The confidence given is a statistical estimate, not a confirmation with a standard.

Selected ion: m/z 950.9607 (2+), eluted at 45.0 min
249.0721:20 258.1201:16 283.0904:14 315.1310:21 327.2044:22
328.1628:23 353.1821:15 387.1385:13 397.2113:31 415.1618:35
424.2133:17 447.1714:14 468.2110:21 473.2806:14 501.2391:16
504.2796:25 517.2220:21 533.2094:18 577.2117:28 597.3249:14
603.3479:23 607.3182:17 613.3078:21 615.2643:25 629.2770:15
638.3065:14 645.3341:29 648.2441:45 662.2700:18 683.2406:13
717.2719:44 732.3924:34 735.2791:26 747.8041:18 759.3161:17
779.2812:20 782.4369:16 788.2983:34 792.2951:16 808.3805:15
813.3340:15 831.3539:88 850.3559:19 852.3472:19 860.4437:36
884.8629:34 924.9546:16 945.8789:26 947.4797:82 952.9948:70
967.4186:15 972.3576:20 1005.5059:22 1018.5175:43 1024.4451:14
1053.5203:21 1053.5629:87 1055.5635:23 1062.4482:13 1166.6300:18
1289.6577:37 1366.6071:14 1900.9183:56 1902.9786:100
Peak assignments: 1053.5629 is y9, 1166.6300 is y10, 577.2117 is b5, 648.2441 is b6, 735.2791 is b7, 717.2719 is b7-H2O, 1900.9183 is precursor
Sequences that fit:
1. MAQDMASIPVEALSFYK (prob. 90%)
PTMs: none
Formula: C85H133N19O26S2
Theoretical neutral mass: 1899.9111 Da
Precursor error: -2.2 ppm
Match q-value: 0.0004
Protein match: Enoyl-CoA hydratase/isomerase family (CCNA_01794, A0A0H3C7F5)
Position in protein: 192-208
Order taken from the database: M1-M5, P9-K17

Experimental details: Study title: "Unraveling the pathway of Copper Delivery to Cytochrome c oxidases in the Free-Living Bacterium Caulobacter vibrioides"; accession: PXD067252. Material from Caulobacter vibrioides NA1000 was analysed. The sample: strain: NA1000; material: whole cells. Digestion was done with trypsin. Acquired on timsTOF Pro.